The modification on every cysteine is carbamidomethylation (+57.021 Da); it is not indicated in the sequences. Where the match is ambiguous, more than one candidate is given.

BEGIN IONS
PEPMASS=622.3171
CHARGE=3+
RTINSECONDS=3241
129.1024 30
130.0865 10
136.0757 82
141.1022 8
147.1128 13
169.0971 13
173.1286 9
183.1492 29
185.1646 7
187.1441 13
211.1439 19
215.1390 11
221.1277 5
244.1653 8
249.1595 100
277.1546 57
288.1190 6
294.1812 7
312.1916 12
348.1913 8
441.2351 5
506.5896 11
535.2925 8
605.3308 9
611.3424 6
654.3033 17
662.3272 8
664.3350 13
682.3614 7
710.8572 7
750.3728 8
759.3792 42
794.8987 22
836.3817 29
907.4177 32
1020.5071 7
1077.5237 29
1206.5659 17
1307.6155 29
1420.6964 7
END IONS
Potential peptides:
* LYAPLTEGLAGDEKEMK [confident]
Mods: none; Calculated monoisotopic mass: 1863.9288 Da; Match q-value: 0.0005; Protein match: Collagen alpha-1(XIV) chain (COL14A1, Q05707); Location: 475-491
Peak assignments: y1-H2O at 129.1024, y1-NH3 at 130.0865, imm. Y at 136.0757, internal-AP-CO at 141.1022, y1 at 147.1128, internal-AP at 169.0971, internal-PL-CO at 183.1492, internal-LT-CO at 187.1441, internal-PL at 211.1439, internal-LT at 215.1390, a2 at 249.1595, b2 at 277.1546, internal-TEG at 288.1190, internal-PLT-H2O at 294.1812, internal-PLT at 312.1916, b3 at 348.1913, internal-PLTE at 441.2351, y14^3+ at 506.5896, y4 at 535.2925, internal-PLTEGL at 611.3424, y5 at 664.3350, y13^2+ at 710.8572, y14-H2O^2+ at 750.3728, y14^2+ at 759.3792, y15^2+ at 794.8987, y7 at 836.3817, y8 at 907.4177, y9 at 1020.5071, y10 at 1077.5237, y11 at 1206.5659, y12 at 1307.6155, y13 at 1420.6964

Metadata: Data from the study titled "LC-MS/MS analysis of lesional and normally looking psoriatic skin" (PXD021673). Sample species: Homo sapiens. Sample details: material: healthy skin; clinical group: healthy volunteer. The proteins underwent trypsin digestion. Mass spectrometer: Q Exactive. Fragmentation method: HCD.